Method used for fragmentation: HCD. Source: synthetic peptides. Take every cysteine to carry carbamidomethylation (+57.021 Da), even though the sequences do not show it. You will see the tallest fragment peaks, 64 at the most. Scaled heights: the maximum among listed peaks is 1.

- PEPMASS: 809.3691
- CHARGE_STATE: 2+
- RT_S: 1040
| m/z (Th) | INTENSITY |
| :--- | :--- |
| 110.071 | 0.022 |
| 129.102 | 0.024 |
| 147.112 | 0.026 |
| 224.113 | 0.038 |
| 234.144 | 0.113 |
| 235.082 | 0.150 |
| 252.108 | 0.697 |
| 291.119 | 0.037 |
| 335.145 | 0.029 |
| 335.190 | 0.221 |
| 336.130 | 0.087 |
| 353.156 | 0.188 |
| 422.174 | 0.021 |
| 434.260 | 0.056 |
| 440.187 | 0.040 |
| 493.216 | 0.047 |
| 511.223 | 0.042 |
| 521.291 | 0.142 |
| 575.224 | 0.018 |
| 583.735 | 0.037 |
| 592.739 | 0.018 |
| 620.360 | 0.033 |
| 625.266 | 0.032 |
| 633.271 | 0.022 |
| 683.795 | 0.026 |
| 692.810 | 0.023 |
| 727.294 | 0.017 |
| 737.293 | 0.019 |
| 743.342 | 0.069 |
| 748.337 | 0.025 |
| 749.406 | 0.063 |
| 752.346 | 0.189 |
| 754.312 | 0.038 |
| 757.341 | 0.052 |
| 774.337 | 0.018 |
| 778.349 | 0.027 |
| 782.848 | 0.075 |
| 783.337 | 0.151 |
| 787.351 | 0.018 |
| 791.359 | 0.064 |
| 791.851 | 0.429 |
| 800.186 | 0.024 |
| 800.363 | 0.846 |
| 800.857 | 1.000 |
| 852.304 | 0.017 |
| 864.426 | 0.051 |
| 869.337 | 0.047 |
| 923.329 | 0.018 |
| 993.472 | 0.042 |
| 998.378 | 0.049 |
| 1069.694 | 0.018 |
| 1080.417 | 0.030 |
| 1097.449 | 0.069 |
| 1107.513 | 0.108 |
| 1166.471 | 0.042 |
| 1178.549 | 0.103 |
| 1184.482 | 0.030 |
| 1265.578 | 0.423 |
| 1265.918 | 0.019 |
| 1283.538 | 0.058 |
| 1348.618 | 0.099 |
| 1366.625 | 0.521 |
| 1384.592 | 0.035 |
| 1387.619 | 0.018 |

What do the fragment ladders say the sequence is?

The precursor appears at m/z 809.3691 with charge 2+; its neutral mass is 1616.724 Da.

y ions read from the C-terminal end; the starting point is water plus a proton (19.018):
y1 147.112: +128.094 = K
y2 234.144: +87.032 = S
y3 335.190: +101.046 = T
y4 434.260: +99.070 = V
y5 521.291: +87.031 = S
y6 620.360: +99.069 = V
y7 749.406: +129.046 = E
y8 864.426: +115.020 = D
y9 993.472: +129.046 = E
y10 1107.513: +114.041 = N
y11 1178.549: +71.036 = A
y12 1265.578: +87.029 = S
y13 1366.625: +101.047 = T
From the last y ion to the whole peptide (MH+): 251.11 = a gap that could be H + N

Reading the b ions from the N-terminus, with a proton (1.007) as the start:
b2 252.108: +251.101 = a gap that could be H + N
b3 353.156: +101.048 = T
b4 440.187: +87.031 = S
b5 511.223: +71.036 = A
b6 625.266: +114.043 = N
b7 754.312: +129.046 = E
b8 869.337: +115.025 = D
b9 998.378: +129.041 = E
b10 1097.449: +99.071 = V
b11 1184.482: +87.033 = S
b12 1283.538: +99.056 = V
b13 1384.592: +101.054 = T
How far from the last b ion to MH+ minus water? 215.13 = a gap that could be K + S

From these steps alone: <251.101>TSANEDEVSVTSK.

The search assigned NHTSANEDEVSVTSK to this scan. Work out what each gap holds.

Gap 251.101 -> NH (251.102)
Whole peptide: calculated 1616.728 Da, measured 1616.724.

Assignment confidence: very strong
Peaks accounted for: 800.857 -> precursor-NH3²⁺; 800.363 -> precursor-H2O²⁺; 252.108 -> b2; 1366.625 -> y13; 1265.578 -> y12; 335.190 -> y3; 752.346 -> y14²⁺; 353.156 -> b3; 235.082 -> b2-NH3; 521.291 -> y5; 234.144 -> y2; 1107.513 -> y10; 1178.549 -> y11; 1348.618 -> y13-H2O; 336.130 -> b3-NH3; 1097.449 -> b10; 743.342 -> y14-H2O²⁺; 749.406 -> y7; 1283.538 -> b12; 434.260 -> y4; 864.426 -> y8; 998.378 -> b9; 869.337 -> b8; 493.216 -> b5-H2O; 993.472 -> y9; 511.223 -> b5; 1166.471 -> b11-H2O; 440.187 -> b4; 754.312 -> b7; 224.113 -> a2; 583.735 -> b11-H2O²⁺; 1384.592 -> b13; 620.360 -> y6; 625.266 -> b6; 1184.482 -> b11; 1080.417 -> b10-NH3; 335.145 -> b3-H2O; 683.795 -> b13-H2O²⁺; 147.112 -> y1; 129.102 -> y1-H2O; 633.271 -> b12-H2O²⁺; 110.071 -> imm(H); 422.174 -> b4-H2O; 592.739 -> b11²⁺; 852.304 -> b8-NH3